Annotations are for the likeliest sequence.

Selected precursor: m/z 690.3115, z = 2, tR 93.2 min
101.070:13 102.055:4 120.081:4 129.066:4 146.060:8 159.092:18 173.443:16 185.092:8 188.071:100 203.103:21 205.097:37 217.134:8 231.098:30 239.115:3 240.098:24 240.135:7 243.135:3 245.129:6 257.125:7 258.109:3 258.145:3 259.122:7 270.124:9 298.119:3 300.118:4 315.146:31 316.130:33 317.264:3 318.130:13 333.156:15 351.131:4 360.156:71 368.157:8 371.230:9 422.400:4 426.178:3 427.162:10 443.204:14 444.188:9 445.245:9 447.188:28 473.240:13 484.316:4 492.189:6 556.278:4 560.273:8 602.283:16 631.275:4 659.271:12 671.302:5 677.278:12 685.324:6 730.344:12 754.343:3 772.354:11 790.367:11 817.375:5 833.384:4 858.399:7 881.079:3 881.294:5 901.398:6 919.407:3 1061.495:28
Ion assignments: 205.097 = y1, 333.156 = y2, 231.098 = b2, 318.130 = b3, 677.278 = b6, 790.367 = b7, 919.407 = b8, 315.146 = y2-18, 316.130 = y2-17, 443.204 = y3-18, 444.188 = y3-17, 300.118 = b3-18, 659.271 = b6-18, 772.354 = b7-18, 901.398 = b8-18, 203.103 = a2, 360.156 = internal PFD, 447.188 = internal SPFD, 473.240 = internal PFDL, 602.283 = internal PFDLE, 730.344 = internal PFDLEQ, 101.070 = imm Q, 102.055 = imm E, 120.081 = imm F, 159.092 = imm W
Peptide: TESPFDLEQQW (0.99)
Modified residues: none
Formula: C62H86N14O22
Monoisotopic mass: 1378.6041 Da
Share of listed intensity explained: 55%
Bond coverage: 7 of 10
From protein: Endoplasmic reticulum membrane sensor NFE2L1 (NFE2L1, Q14494)
Order not fixed by the main ion series: T1-E2, P4-D6

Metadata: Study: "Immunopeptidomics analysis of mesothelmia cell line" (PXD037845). Sample organism: Homo sapiens. No enzymatic digestion preceded the measurement of these peptides. The spectra were recorded on Orbitrap Fusion.